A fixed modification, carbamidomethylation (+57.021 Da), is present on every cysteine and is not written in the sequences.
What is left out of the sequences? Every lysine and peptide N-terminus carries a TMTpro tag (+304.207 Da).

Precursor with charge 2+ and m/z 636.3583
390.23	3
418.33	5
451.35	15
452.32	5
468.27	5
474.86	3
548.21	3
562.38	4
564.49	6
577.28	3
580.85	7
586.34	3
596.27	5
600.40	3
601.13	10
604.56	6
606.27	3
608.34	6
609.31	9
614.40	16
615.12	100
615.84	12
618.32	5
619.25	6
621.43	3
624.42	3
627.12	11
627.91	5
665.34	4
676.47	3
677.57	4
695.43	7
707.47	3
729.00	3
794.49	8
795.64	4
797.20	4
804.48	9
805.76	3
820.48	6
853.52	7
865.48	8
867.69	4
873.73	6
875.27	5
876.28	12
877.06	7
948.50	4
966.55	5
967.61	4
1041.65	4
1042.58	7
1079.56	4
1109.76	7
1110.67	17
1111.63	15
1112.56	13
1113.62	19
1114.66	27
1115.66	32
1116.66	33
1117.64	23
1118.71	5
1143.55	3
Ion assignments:
577.28 y5
676.47 y6 +V
804.48 y7 +Q
468.27 b1 +Y
596.27 b2 +Q
695.43 b3 +V
794.49 b4 +V
865.48 b5 +A
966.55 b6 +T
390.23 y3-NH3
948.50 b6-H2O
1079.56 b7-H2O
627.12 parent-H2O²⁺
795.64 b4 13C
967.61 b6 13C
Possible peptides:
- YQVVATMR [0.90]
Error: -0.6 ppm
Backbone bonds with an ion: 6 of 7
Source protein: Retinol dehydrogenase 8 (RDH8, Q9NYR8)
Protein positions: 33-40
Taxon: Homo sapiens
Order not fixed by the main ion series: M7-R8

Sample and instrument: The sample under study is from Homo sapiens. Recorded for this sample: material: retina (macular punch inferior to fovea); mixed in multiplex: post-mortem interval 12 h and 18 h, 7 donors; fraction: high pH fraction 26% acetonitrile. Proteolysis was carried out with trypsin. Acquisition details: instrument Orbitrap Eclipse, fragmentation CID. Fragment masses are of low resolution, good to about 0.5 m/z.